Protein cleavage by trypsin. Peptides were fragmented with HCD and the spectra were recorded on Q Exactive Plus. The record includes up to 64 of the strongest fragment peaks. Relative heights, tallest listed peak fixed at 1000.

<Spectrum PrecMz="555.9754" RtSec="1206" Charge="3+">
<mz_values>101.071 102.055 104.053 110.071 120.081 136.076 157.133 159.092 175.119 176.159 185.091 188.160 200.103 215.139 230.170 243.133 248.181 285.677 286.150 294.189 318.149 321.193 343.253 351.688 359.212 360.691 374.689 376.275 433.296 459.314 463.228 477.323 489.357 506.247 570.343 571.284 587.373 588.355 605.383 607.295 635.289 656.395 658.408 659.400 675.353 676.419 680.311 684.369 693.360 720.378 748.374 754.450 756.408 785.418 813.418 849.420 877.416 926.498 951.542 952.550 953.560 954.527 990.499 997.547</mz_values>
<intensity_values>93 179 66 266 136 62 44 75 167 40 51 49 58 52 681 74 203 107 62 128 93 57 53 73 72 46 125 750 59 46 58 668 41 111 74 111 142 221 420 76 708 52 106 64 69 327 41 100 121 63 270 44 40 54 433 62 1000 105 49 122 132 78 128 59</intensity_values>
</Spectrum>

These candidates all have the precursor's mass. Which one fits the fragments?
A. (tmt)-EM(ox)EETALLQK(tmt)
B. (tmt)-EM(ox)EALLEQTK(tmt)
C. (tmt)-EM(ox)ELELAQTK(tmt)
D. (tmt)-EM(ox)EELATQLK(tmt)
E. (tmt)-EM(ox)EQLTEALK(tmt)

Best fit: C

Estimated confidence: 99%
Ions assigned: 376.28 y1; 477.32 y2; 605.38 y3; 676.42 y4; 359.21 b1; 506.25 b2; 635.29 b3; 748.37 b4; 877.42 b5; 990.50 b6; 459.31 y2-H2O; 587.37 y3-H2O; 588.36 y3-NH3; 294.19 y3-H2O(2+); 658.41 y4-H2O; 813.42 b5-CH4SO; 926.50 b6-CH4SO; 607.30 a3; 720.38 a4; 849.42 a5; 200.10 internal AQ; 215.14 internal EL-CO; 243.13 internal EL; 101.07 imm(Q); 102.06 imm(E); 104.05 imm(M); 230.17 whole tag